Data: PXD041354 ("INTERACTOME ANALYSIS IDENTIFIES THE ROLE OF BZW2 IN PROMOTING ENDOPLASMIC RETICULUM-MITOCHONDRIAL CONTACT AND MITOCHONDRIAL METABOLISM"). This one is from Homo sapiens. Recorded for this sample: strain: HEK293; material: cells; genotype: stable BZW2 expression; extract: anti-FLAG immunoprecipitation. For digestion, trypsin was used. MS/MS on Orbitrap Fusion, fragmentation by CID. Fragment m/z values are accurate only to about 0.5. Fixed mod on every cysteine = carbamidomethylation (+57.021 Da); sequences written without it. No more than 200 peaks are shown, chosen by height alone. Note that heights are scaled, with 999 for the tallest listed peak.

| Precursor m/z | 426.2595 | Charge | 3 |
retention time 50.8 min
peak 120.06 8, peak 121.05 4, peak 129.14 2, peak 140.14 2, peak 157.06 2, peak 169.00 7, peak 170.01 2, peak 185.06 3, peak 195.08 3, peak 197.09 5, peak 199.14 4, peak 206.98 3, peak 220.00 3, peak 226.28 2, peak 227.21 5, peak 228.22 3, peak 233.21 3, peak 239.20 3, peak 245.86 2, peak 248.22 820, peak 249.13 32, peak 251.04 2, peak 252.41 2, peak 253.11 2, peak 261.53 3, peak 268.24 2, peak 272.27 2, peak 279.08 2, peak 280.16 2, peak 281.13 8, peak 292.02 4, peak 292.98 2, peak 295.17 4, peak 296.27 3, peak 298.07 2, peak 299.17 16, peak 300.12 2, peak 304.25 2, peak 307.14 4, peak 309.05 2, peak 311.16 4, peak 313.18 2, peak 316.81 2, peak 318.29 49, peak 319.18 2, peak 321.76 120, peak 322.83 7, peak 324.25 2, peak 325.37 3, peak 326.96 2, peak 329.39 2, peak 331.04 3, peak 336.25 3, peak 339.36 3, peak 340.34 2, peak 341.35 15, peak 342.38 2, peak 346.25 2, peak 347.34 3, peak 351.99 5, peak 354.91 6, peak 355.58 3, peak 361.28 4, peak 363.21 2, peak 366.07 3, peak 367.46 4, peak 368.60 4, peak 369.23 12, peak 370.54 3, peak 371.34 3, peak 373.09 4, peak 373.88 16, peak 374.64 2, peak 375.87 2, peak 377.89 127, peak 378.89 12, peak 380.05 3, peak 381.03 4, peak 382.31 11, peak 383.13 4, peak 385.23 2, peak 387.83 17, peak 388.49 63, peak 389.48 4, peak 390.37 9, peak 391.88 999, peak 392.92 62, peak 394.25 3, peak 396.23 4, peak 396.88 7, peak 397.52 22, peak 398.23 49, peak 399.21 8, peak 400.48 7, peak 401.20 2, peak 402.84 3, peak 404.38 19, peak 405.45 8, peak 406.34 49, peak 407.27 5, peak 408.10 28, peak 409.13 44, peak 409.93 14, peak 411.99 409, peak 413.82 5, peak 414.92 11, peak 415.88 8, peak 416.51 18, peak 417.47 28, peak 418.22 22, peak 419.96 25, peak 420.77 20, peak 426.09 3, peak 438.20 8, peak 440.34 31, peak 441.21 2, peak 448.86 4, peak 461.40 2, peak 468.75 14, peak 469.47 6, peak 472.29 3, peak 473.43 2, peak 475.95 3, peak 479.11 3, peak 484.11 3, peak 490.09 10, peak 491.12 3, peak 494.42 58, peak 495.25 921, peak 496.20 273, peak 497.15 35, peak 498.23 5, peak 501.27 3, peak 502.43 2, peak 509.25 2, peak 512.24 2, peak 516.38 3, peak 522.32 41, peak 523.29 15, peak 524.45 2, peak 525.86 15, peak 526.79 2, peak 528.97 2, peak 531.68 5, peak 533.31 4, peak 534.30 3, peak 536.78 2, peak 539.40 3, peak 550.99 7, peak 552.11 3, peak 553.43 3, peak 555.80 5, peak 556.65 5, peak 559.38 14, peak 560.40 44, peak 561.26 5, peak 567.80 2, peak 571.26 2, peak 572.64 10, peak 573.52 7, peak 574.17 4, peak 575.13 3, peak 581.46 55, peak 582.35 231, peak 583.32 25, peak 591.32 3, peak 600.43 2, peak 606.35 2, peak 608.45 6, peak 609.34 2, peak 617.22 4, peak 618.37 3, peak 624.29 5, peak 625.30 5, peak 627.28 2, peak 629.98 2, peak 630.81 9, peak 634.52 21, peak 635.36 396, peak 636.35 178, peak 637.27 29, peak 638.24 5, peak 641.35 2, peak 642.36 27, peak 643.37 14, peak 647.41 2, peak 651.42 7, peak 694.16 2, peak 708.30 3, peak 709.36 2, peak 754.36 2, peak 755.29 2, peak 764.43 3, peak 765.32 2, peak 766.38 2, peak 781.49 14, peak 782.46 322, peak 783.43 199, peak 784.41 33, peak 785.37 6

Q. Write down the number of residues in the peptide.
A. 10 residues in total.

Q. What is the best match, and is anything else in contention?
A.
  R[Label:13C(6)15N(4)]LLELFPVNR[Label:13C(6)15N(4)] (confidence 0.99)

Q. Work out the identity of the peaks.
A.
* 248.22 = y4++
* 318.29 = b5++
* 321.76 = y5++
* 377.89 = y6++
* 391.88 = b6++
* 398.23 = y3+
* 399.21 = y3+ isotope
* 440.34 = b7++
* 495.25 = y4+
* 496.20 = y4+ isotope
* 522.32 = b4+
* 523.29 = b4+ isotope
* 635.36 = b5+
* 636.35 = b5+ isotope
* 642.36 = y5+
* 643.37 = y5+ isotope
* 782.46 = b6+
* 783.43 = b6+ isotope

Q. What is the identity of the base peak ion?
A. The peak at m/z 391.88 belongs to b6++, i.e. the first 6 residues (RLLELF), charge 2+.

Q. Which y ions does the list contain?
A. y3, y4, y5 and y6.

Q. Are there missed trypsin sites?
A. No.

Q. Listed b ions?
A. b4, b5, b6 and b7.